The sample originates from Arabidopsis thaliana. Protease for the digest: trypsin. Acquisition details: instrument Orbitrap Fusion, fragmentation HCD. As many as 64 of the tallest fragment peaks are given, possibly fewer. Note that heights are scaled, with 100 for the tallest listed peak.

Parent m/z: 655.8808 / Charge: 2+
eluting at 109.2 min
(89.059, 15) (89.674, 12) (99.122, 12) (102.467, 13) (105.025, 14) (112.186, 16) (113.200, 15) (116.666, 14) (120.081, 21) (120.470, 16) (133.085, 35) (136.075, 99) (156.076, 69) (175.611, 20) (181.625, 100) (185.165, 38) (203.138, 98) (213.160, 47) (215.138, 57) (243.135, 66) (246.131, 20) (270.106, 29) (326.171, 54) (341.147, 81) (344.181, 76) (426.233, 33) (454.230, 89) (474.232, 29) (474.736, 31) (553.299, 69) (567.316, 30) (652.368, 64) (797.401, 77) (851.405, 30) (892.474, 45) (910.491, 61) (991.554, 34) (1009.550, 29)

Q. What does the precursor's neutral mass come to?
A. It comes to 1309.747 Da, via (m/z − 1.00728) × 2.

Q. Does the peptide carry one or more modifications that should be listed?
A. No, none.

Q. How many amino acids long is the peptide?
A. Residues: 12.

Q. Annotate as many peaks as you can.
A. y(2) 203.138, b(2) 243.135, b(3) 344.181, b(7) 797.401, b(8) 910.491, b(9) 1009.550, b(3)-H2O 326.171, b(8)-H2O 892.474, b(9)-H2O 991.554, a(2) 215.138, int(PEN) 341.147, int(LPEN) 454.230, int(PENIV) 553.299, int(PENIVV) 652.368

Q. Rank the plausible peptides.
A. LETLPENIVVIA, 99%

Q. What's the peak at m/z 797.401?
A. m/z 797.401 is identified as b(7), representing the first 7 residues (LETLPEN), charge 1+.

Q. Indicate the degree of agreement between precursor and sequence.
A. The expected m/z is 655.8819, making the error -1.7 ppm.

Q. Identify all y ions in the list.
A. y2.